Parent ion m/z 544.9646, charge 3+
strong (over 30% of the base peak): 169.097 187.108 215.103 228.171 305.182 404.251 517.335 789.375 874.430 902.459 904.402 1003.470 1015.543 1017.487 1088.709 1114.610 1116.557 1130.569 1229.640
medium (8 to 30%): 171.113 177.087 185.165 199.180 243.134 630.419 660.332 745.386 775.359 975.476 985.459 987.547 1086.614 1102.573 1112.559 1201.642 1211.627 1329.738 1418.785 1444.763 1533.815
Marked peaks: y2+ (177.087) | a2+ (187.108) | b2+ (215.103) | internal VK (228.171) | internal EL (243.134) | y3+ (305.182) | y4+ (404.251) | y5+ (517.335) | y6+ (630.419) | b7+ (745.386) | b8+ (874.430) | a9+ (975.476) | b9-H2O+ (985.459) | b9+ (1003.470) | b10+ (1116.557) | a11+ (1201.642) | b11-H2O+ (1211.627) | b11+ (1229.640) | y13+ (1418.785) | y14+ (1533.815)
Candidate peptides:
  VDTTRATEELIVKSA (99%)
Mods: none; Molecular formula: C69H121N19O26; Intensity explained: 53%; Backbone bonds with an ion: 9 of 14; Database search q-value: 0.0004; Neutral mass: 1631.872 Da; Specificity: one end was not made by the enzyme; Order not shown by the fragments: T3-T7, S14-A15

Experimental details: Organism: Caenorhabditis elegans. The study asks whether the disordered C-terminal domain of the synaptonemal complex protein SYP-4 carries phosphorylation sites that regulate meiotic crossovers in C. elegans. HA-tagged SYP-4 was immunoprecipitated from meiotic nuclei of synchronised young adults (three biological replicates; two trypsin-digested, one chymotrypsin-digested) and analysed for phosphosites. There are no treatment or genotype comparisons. Sample details: strain: syp-4::ha(ie29); gfp::cosa-1(meIs8); genotype: HA-tagged SYP-4, GFP-tagged COSA-1; material: meiotic nuclei from germline; time: young adult (48 hours after L1); medium: peptone-enriched nematode growth medium with E. coli OP50; treatment: bait: anti-HA antibody (SYP-4::HA); extract: anti-HA immunoprecipitation, in-gel digestion. The sample was digested using chymotrypsin.